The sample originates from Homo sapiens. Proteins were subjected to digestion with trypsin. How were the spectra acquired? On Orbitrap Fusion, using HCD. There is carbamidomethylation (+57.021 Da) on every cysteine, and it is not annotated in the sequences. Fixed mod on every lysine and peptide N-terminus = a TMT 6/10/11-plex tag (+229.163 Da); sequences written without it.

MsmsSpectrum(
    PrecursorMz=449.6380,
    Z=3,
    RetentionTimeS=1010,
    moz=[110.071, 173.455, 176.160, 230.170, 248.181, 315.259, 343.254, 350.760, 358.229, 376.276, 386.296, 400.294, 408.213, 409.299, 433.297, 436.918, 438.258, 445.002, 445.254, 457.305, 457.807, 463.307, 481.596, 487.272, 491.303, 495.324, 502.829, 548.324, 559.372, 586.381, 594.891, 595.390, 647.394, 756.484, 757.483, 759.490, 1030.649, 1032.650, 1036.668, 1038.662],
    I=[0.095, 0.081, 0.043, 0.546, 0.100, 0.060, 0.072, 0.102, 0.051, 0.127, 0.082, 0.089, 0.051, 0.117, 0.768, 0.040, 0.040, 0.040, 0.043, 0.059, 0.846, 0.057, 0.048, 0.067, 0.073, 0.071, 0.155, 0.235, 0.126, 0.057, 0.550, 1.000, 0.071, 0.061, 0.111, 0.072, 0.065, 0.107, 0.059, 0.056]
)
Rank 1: IKVYLPR (prob. 0.85)
Modifications: only the fixed ones
Formula: C59[13C]8H113N13[15N]2O13
Theoretical neutral mass: 1345.8851 Da
Mass error: +5.2 ppm
Share of listed intensity explained: 20%
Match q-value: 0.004
Organism: Gallus gallus
Measured neutral mass: 1345.892 Da
Residues whose order the peaks leave open: Y4-R7
Peak assignments:
| m/z | ion |
|---|---|
| 548.324 | y4 |
| 647.394 | y5 +V |
| 502.829 | y6 2+ +K |
| 343.254 | b1 +I |
| 350.760 | b2 2+ +K |
| 400.294 | b3 2+ +V |
| 315.259 | a1 |
| 230.170 | tag ion |